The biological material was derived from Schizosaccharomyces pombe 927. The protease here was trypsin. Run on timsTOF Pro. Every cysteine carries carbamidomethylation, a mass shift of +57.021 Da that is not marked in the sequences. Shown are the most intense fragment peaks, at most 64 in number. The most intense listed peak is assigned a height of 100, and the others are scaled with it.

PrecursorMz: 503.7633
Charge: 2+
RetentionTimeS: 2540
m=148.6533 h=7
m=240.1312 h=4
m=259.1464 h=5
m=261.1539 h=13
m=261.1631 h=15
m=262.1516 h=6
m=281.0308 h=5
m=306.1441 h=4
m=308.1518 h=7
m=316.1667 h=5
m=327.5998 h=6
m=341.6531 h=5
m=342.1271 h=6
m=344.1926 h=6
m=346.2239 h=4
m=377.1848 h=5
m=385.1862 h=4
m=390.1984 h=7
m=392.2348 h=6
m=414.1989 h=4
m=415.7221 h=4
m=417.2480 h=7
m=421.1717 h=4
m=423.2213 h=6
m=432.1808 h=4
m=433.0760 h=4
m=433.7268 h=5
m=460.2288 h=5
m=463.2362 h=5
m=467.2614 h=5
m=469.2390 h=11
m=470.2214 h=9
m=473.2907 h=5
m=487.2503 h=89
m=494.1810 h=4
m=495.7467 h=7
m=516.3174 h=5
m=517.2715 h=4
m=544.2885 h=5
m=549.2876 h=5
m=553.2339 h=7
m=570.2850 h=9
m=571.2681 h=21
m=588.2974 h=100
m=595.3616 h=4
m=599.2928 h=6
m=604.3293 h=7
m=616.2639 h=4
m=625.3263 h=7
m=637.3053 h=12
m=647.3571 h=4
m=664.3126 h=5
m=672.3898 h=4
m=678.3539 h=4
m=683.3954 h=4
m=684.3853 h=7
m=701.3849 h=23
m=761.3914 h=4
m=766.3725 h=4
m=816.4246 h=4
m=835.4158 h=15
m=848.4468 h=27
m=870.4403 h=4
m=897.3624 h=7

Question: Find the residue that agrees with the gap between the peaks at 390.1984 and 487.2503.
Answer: The gap amounts to 97.0519; the matching residue is proline (P) at residue mass 97.0528.

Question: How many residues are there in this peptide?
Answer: The peptide is 9 residues long.

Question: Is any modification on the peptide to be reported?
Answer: No modification to report.

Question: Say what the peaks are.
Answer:
y2 +NK 261.1539
y3 +E 390.1984
y4 +P 487.2503
y5 +T 588.2974
y6 +I 701.3849
y7 +F 848.4468
b3 +SAF 306.1441
y4-18 469.2390
y4-17 470.2214
y5-18 570.2850
y5-17 571.2681
y7-18(2+) 415.7221

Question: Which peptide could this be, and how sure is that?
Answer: SAFITPENK
Confidence: very strong, 99%
Next best: none

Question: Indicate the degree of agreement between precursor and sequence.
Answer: Theory gives m/z 503.7638; the error is then -1.1 ppm.